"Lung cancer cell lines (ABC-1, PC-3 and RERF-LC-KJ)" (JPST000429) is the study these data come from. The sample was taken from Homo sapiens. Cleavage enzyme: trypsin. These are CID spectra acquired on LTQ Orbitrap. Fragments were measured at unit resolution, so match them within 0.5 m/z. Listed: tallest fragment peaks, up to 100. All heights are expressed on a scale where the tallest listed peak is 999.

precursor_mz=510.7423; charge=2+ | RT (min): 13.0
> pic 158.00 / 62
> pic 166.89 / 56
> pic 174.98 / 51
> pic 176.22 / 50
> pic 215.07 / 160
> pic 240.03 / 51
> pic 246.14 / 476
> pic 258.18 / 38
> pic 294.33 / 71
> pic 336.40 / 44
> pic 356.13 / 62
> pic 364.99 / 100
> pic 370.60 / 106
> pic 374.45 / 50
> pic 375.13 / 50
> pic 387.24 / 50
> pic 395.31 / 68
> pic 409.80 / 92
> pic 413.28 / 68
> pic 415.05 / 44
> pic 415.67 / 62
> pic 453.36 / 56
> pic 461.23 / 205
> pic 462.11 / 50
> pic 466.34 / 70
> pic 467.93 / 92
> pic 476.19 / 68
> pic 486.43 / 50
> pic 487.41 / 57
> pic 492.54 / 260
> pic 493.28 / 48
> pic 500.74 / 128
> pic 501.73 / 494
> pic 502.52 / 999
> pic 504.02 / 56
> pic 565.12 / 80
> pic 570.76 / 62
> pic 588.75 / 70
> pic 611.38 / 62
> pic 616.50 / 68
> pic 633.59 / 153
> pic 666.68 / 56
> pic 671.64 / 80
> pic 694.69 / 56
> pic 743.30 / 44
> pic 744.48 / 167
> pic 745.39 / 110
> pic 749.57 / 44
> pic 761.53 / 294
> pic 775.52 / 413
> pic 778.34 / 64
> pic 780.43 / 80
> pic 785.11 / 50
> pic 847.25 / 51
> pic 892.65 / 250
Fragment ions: 246.14 y2 | 633.59 y5 | 761.53 y6 | 892.65 y7 | 775.52 b6 | 486.43 y4-H2O | 487.41 y4-NH3 | 616.50 y5-NH3 | 744.48 y6-NH3 | 501.73 prec-H2O^2
Best candidate: KMQEEEAR 99%
Modifications: none
Calculated mass: 1019.4706 Da
Error: -0.5 ppm
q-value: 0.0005
Organism: Homo sapiens
Measured neutral mass: 1019.470 Da